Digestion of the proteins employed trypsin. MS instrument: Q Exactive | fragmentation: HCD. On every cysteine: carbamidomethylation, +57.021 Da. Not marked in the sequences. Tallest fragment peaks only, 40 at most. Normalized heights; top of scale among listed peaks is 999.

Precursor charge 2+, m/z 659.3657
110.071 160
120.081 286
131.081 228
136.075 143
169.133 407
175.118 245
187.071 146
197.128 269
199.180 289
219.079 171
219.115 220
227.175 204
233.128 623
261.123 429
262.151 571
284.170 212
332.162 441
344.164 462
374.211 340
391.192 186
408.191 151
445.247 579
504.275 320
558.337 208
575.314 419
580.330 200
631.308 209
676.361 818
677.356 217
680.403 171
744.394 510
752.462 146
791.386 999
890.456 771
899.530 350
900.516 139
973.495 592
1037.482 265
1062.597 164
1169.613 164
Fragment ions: 284.17 (y2 +HK) | 752.46 (y6) | 899.53 (y7 +F) | 1062.60 (y8 +Y) | 580.33 (y9^2 +P) | 131.08 (a2) | 110.07 (imm H) | 120.08 (imm F) | 136.08 (imm Y)
First choice: SAPYFLEILHK - 90%
Error: +3.0 ppm; Share of listed intensity explained: 14%; Backbone bonds with an ion: 5 of 10; Precursor neutral mass: 1316.717 Da